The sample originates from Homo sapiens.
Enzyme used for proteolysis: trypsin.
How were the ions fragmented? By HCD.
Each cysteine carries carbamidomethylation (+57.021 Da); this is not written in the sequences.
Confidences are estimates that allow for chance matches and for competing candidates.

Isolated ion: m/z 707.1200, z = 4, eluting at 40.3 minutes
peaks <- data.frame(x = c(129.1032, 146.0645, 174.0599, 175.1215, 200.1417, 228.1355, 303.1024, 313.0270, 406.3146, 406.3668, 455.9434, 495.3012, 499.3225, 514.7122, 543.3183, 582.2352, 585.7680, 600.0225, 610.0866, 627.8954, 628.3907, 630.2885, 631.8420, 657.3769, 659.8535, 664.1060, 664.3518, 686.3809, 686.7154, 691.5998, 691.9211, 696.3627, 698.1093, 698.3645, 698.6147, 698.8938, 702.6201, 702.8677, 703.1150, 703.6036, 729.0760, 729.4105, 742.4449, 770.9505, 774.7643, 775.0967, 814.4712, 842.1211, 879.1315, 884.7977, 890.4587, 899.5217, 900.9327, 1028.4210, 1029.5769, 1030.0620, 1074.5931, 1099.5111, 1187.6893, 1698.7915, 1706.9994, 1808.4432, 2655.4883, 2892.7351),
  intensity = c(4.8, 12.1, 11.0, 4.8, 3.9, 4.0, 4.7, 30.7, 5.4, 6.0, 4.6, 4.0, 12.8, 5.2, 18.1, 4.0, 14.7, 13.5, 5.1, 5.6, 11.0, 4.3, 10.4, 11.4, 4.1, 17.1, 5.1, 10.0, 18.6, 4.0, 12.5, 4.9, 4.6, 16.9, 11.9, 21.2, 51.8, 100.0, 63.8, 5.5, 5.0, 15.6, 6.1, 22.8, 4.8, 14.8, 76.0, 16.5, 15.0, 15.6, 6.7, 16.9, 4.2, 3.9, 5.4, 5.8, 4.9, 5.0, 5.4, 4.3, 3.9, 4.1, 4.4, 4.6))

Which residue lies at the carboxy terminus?
Arginine [R].

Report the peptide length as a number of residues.
A total of 26 residues.

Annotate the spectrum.
175.1215: y1 +R; 499.3225: y9++; 627.8954: y11++ +KE; 691.9211: y12++ +Q; 742.4449: y13++ +T; 495.3012: y13+++; 770.9505: y14++ +G; 814.4712: y15++ +S; 543.3183: y15+++; 899.5217: y17++ +GL; 600.0225: y17+++; 657.3769: y19+++ +GD; 686.3809: y20+++ +S; 729.0760: y21+++ +K; 774.7643: y22+++ +H; 884.7977: y25+++ +ESN; 174.0599: b1 +(+42.01)-M; 303.1024: b2 +E; 1028.4210: b9; 514.7122: b9++; 146.0645: a1; 702.6201: parent-H2O++++; 702.8677: parent-NH3++++; 200.1417: VQ-CO internal; 228.1355: VQ internal; 686.7154: y20+++ isotope; 703.1150: parent-NH3++++ isotope

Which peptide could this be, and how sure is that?
(+42.01)-MESNHKSGDGLSGTQKEAALRALVQR (0.99)

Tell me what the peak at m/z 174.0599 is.
The peak at m/z 174.0599 is b1: the first residue (M), charge 1+.

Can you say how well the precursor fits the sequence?
The calculated value is m/z 707.1135, and the resulting error is +9.2 ppm.

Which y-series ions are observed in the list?
y1, y9, y11, y12, y13, y14, y15, y17, y19, y20, y21, y22 and y25.

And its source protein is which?
APOBEC1 complementation factor (A1CF, Q9NQ94), residues 1 to 26.